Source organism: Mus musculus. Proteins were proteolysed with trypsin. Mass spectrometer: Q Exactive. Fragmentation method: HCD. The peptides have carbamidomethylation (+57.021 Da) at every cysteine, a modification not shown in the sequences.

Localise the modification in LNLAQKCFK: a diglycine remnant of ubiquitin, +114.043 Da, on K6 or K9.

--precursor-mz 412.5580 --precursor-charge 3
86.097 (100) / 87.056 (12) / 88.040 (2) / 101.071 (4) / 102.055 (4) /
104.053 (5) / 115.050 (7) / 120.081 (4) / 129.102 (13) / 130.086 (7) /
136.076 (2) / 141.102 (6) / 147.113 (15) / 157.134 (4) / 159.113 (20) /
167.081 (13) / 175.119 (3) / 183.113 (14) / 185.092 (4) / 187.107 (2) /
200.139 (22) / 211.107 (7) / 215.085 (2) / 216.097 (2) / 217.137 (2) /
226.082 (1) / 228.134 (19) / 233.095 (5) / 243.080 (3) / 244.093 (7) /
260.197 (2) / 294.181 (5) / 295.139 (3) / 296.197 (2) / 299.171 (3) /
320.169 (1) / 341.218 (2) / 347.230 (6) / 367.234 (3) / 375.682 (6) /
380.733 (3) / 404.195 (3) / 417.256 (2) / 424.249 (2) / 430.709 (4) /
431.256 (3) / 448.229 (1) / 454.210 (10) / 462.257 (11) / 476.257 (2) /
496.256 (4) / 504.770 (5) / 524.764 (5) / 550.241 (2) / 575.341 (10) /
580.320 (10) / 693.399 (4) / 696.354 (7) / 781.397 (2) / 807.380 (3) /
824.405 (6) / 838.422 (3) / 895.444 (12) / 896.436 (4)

ion(s): y(1) at 147.113, y(2) at 294.181 and y(3) at 454.210 | fits: K6 | does not fit: K9. LNLAQK[GG]CFK, with K6 as the site.

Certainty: 99%
Peak assignments:
147.113  y(1)
294.181  y(2)
454.210  y(3)
696.354  y(4)
824.405  y(5)
895.444  y(6)
448.229  y(6)^2
504.770  y(7)^2
228.134  b(2)
341.218  b(3)
129.102  y(1)-H2O
130.086  y(1)-NH3
807.380  y(5)-NH3
404.195  y(5)-NH3^2
496.256  y(7)-NH3^2
211.107  b(2)-NH3
200.139  a(2)
299.171  NLA internal
550.241  K[GG]CF internal
86.097  imm. L/I
87.056  imm. N
101.071  imm. Q
120.081  imm. F